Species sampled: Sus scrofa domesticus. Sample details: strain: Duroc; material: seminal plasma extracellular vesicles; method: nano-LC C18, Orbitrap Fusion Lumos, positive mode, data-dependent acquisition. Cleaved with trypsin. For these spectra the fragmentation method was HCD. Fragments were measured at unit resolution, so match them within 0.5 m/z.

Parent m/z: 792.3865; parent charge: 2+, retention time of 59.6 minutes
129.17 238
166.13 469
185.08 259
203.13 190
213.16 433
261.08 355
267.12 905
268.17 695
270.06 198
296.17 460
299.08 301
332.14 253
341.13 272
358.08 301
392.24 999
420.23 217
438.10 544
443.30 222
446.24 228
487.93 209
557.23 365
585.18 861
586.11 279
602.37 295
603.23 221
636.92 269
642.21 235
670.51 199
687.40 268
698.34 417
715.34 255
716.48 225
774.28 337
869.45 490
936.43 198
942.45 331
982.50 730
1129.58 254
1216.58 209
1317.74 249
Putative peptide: AGPDNFLKVC[Carbamidomethyl]GGTTF 0.90
Formula: C70H106N18O22S
Calculated monoisotopic mass: 1582.7450 Da
Precursor error: +8.5 ppm
Share of listed intensity explained: 49%
Bond coverage: 9 of 14
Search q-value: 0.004
Measured neutral mass: 1582.758 Da
Order taken from the database: A1-G2, P3-D4, K8-V9, C10-G12
Labelled peaks: 267.12 y2, 585.18 b6-NH3, 982.50 y9, 438.10 b5-NH3, 869.45 y8, 166.13 y1, 698.34 b7-NH3, 942.45 b9, 602.37 b6, 586.11 b6-NH3 iso1, 341.13 b4, 715.34 b7, 1129.58 y10, 1317.74 b13, 129.17 b2, 642.21 y6, 1216.58 b12